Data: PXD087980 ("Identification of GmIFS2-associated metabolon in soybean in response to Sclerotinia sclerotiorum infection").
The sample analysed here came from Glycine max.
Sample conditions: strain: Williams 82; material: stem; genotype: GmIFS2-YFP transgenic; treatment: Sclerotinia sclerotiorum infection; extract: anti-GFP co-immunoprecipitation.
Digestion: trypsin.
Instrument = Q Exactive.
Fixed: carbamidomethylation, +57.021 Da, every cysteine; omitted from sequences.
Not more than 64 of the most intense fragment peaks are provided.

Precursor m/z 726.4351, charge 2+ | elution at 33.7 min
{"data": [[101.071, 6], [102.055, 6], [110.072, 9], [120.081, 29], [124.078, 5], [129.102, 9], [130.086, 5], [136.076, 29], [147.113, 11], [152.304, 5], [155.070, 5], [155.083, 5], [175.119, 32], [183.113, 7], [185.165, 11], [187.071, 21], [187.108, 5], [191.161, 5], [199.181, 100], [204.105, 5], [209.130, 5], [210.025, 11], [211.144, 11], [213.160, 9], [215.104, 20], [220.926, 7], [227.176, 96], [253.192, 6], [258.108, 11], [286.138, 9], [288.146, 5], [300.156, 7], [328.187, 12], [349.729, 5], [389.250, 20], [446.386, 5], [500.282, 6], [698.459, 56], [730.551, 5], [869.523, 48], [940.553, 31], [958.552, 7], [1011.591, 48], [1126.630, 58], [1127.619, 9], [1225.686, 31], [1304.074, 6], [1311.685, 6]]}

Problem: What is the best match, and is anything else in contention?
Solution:
1. ILVDAAGNPLVTLR: 99%

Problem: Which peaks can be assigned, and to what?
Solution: [(175.119, "y1"), (185.165, "internal LV-CO"), (187.071, "internal DA"), (187.108, "internal VD-CO"), (199.181, "a2"), (211.144, "internal PL"), (213.160, "internal LV"), (215.104, "internal VD"), (227.176, "b2"), (258.108, "internal DAA"), (286.138, "internal VDA"), (328.187, "internal LVD"), (389.250, "y3"), (698.459, "y6"), (869.523, "y8"), (940.553, "y9"), (1011.591, "y10"), (1126.630, "y11"), (1225.686, "y12")]

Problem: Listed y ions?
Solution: y1, y3, y6, y8, y9, y10, y11 and y12.

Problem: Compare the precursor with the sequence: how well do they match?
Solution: That is an error of +3.4 ppm, since the calculated m/z is 726.4327.

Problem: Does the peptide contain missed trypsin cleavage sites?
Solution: No site was missed.